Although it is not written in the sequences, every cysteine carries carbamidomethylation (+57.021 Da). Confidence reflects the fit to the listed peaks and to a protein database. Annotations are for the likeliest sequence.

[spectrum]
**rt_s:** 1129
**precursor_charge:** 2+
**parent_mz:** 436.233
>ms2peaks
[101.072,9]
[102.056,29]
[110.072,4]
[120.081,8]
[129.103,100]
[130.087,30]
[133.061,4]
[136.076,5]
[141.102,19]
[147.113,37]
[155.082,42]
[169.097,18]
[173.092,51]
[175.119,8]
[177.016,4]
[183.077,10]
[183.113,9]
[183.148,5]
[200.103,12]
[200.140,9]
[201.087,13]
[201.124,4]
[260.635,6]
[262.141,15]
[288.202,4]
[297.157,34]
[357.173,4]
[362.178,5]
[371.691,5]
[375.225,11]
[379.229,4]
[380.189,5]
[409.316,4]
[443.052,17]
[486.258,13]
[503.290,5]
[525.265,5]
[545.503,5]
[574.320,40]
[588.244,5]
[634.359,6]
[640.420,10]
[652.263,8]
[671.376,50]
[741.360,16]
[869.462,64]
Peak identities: 101.072 = imm(Q), 102.056 = a1, 129.103 = y1-H2O, 130.087 = y1-NH3, 147.113 = y1, 173.092 = a2, 183.077 = b2-H2O, 201.087 = b2, 262.141 = y2, 297.157 = internal-PAQ, 375.225 = y3, 486.258 = y4-NH3, 503.290 = y4, 525.265 = internal-PAQID, 574.320 = y5, 671.376 = y6
Best hit: EAPAQIDK
How sure: 0.99
Matched intensity: 59% | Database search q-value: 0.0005 | Precursor neutral mass: 870.451 Da

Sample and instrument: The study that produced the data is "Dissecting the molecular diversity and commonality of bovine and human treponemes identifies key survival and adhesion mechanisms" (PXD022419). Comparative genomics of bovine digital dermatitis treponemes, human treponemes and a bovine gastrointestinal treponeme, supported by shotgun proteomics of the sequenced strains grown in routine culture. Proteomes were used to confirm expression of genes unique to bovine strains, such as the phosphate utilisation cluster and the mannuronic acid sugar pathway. Experimental condition: material: cell pellet. The sample was digested using trypsin. The experiment used Q Exactive as its mass spectrometer.